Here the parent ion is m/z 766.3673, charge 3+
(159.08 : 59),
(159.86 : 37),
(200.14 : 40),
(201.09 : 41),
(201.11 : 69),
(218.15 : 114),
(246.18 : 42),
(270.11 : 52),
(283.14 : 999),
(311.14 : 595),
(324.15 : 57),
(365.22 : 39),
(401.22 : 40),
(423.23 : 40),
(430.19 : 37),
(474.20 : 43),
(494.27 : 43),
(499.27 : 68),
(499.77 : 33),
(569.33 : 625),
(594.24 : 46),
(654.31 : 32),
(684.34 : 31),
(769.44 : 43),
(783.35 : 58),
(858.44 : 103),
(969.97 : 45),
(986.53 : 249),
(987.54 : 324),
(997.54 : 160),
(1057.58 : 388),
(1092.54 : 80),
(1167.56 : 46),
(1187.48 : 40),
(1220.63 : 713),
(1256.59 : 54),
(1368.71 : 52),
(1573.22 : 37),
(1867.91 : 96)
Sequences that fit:
1. GTEAAGAMFLEAIPMSIPPEVK with a calcium ion in place of two protons (+37.947 Da) (unlocalised) (prob. 40%)
Observed mass: 2296.080 Da
What each peak is: 159.08: b2, 246.18: y2, 270.11: b3-H2O, 324.15: internal-PPE, 423.23: internal-PPEV, 430.19: b5, 499.27: y9(2+), 569.33: y5, 769.44: y7, 969.97: y18(2+), 997.54: y9, 1187.48: b12, 1867.91: y17

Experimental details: Sample: Homo sapiens. Sample conditions: material: cerebrospinal fluid. Digestion was done with trypsin. Tandem mass spectra were obtained on Q Exactive. Fragments with a clear isotope pattern were recalculated as singly charged ions.